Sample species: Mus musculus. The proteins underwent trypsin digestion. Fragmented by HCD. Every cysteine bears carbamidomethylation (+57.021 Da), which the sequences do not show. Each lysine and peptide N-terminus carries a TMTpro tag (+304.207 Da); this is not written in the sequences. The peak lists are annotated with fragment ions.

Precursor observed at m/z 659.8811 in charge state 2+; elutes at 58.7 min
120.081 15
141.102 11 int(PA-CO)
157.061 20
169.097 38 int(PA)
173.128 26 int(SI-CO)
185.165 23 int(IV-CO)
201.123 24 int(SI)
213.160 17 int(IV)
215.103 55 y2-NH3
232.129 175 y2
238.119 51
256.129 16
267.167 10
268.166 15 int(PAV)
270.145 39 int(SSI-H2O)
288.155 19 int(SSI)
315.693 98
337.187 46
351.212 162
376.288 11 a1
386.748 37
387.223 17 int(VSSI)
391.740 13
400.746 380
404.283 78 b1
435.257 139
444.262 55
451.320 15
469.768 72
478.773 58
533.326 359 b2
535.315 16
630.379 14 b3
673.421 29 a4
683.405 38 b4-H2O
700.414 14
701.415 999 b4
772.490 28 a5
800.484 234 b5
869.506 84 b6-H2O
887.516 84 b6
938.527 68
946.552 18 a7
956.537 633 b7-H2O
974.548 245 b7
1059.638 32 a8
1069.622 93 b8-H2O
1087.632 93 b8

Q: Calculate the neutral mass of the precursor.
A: Mass (neutral) 1317.748 Da, computed as (m/z − 1.00728) × 2.

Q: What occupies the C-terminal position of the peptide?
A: N, asparagine.

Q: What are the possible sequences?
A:
1. VEPAVSSIVN | firm

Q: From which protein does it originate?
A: Ribosome-binding protein 1 (Rrbp1, Q99PL5), residues 149 to 158.

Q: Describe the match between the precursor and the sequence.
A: Using the theoretical m/z of 659.8805, one obtains an error of +0.9 ppm.

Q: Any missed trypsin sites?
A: There are none.

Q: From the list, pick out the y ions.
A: y2.